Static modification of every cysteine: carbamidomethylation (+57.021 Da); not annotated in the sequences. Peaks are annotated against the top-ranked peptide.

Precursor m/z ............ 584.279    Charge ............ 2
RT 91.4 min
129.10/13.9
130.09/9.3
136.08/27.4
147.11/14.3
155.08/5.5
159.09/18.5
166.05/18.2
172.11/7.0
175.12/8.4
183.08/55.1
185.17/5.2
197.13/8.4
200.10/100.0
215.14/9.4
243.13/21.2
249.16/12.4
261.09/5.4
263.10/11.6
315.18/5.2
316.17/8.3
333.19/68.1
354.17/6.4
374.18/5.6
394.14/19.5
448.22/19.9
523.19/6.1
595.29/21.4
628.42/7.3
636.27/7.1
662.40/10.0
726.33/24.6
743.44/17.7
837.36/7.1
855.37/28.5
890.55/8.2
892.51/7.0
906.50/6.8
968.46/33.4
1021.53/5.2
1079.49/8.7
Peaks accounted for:
y1 +K	147.11
y2 +W	333.19
y3 +D	448.22
y4 +F	595.29
y5 +M	726.33
y6 +E	855.37
y7 +I	968.46
b2 +AQ	200.10
y1-H2O	129.10
y1-NH3	130.09
y2-H2O	315.18
y2-NH3	316.17
y6-H2O	837.36
y8-NH3	1079.49
b2-NH3	183.08
a2	172.11
internal-IE-CO	215.14
internal-IE	243.13
internal-EM	261.09
internal-FD	263.10
internal-IEM	374.18
internal-MFD	394.14
internal-EMFD	523.19
W immonium	159.09
Putative peptide: AQIEMFDWK
Conf.: 99%
Other possibilities: none found
PTMs: none
Chemical formula: C54H78N12O15S
Theoretical neutral mass: 1166.5430 Da
Explained intensity: 76%
Backbone bonds with an ion: 7 of 8
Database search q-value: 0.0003
Protein match: Carboxylic ester hydrolase (Bmcce-7, E1CGA6)
Position in protein: 278-286
Organism: Bombyx mori
Measured neutral mass: 1166.543 Da

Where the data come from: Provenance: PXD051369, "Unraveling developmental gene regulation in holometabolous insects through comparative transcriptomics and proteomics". Sample organism: Bombyx mori. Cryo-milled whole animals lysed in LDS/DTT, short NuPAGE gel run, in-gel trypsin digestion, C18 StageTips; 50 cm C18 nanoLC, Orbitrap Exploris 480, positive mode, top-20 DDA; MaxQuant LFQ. Experimental condition: material: whole animal; time: pupa, day 3 post-pupation; stage: pupa. Digestion enzyme: trypsin. MS instrument: Orbitrap Exploris 480 | fragmentation: HCD.